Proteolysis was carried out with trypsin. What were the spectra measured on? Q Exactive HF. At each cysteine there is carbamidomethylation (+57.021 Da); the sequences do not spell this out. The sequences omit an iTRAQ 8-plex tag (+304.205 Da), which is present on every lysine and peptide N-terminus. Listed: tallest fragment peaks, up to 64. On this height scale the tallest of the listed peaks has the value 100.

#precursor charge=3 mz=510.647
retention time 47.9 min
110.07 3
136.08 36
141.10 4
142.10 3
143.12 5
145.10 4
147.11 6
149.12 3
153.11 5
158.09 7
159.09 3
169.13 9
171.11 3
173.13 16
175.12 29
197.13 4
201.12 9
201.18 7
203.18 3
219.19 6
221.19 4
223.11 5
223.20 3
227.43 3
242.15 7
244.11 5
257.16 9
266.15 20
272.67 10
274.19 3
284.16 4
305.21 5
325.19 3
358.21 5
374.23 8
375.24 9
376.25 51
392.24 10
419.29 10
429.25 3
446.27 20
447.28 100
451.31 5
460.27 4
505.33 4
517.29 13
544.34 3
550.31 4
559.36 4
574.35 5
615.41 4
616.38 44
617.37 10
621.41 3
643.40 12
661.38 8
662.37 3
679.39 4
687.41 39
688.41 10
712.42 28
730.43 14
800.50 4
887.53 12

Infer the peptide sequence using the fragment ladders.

The uncharged mass of the precursor at m/z 510.647 (3+) is 1528.919 Da.

y-ion series, C-terminus onward, starting at 19.018 (water plus a proton):
y1 175.12: +156.10 = R
y2 274.19: +99.07 = V
y3 375.24: +101.05 = T
y4 446.27: +71.03 = A
y5 559.36: +113.09 = L/I
y6 616.38: +57.02 = G
y7 687.41: +71.03 = A
y8 800.50: +113.09 = L/I
y9 887.53: +87.03 = S
Whole peptide (MH+) minus the last y ion: 642.40 = a gap that this step does not resolve

Start at 1.007 (a proton) and follow the b series from the N-terminus:
b1 376.25: +375.24 = A with the terminal +304.21
b2 447.28: +71.03 = A
b3 544.34: +97.06 = P
b4 643.40: +99.06 = V
b5 730.43: +87.03 = S

The peptide comes out as AAPVSLAGLATVR, calculated mass 1528.924 Da. These steps cannot tell L from I.

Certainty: firm
Identified fragments: 143.12 -> internal-GL-CO | 158.09 -> y1-NH3 | 169.13 -> internal-PV-CO | 171.11 -> internal-GL | 173.13 -> internal-SL-CO | 175.12 -> y1 | 197.13 -> internal-PV | 201.12 -> internal-SL | 242.15 -> internal-LAG | 257.16 -> y2-NH3 | 266.15 -> internal-PVS-H2O | 274.19 -> y2 | 284.16 -> internal-PVS | 358.21 -> y3-NH3 | 375.24 -> y3 | 376.25 -> b1 | 392.24 -> y8-NH3++ | 419.29 -> a2 | 429.25 -> y4-NH3 | 446.27 -> y4 | 447.28 -> b2 | 544.34 -> b3 | 559.36 -> y5 | 615.41 -> a4 | 616.38 -> y6 | 643.40 -> b4 | 687.41 -> y7 | 712.42 -> b5-H2O | 730.43 -> b5 | 800.50 -> y8 | 887.53 -> y9